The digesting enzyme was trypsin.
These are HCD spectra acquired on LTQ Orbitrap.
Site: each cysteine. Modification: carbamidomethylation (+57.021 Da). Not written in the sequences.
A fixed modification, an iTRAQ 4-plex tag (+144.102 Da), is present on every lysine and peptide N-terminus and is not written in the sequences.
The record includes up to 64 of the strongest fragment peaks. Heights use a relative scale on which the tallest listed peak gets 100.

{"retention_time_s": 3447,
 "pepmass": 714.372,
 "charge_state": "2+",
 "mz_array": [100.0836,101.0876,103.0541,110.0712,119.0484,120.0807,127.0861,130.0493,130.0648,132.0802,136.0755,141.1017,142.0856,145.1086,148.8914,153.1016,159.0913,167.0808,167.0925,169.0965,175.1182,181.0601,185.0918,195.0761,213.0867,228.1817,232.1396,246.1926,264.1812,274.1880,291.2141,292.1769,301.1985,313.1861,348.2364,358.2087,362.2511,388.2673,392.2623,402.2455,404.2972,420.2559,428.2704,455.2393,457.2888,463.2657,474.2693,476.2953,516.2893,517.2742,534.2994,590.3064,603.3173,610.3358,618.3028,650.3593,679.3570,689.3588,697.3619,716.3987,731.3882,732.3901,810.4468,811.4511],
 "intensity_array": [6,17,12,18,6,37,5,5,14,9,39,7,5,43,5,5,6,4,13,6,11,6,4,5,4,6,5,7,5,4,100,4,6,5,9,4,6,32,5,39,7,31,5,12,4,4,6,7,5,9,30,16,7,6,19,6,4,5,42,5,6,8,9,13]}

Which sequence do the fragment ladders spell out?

The precursor's neutral mass is 1426.729 Da, given m/z 714.372 and charge 2+.

y ions read from the C-terminal end; the starting point is water plus a proton (19.018):
y1 291.2141: +272.1963 = K(+144.10)
y2 420.2559: +129.0418 = E
y3 534.2994: +114.0435 = N
y4 697.3619: +163.0625 = Y
y5 810.4468: +113.0849 = L/I
Subtracting the last y ion from MH+: 617.29 = residues not identified by this step

We read the b series from the N-terminus, starting from a proton (1.007):
b1 292.1769: +291.1696 = F with the terminal +144.10
b2 455.2393: +163.0624 = Y
b3 618.3028: +163.0635 = Y
b4 731.3882: +113.0854 = L/I

Matched peptide: FYYIYNEK. Calculated mass: 1426.738 Da. The masses do not tell L from I, so that choice is not read from the ladders.

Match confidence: very high
Ion assignments: immonium F = 120.0807, immonium Y = 136.0755, cleaved tag = 145.1086, a1 = 264.1812, y1-NH3 = 274.1880, y1 = 291.2141, b1 = 292.1769, y2-H2O = 402.2455, y2 = 420.2559, b2 = 455.2393, y3-H2O = 516.2893, y3-NH3 = 517.2742, y3 = 534.2994, a3 = 590.3064, b3 = 618.3028, y4-H2O = 679.3570, y4 = 697.3619, b4 = 731.3882, y5 = 810.4468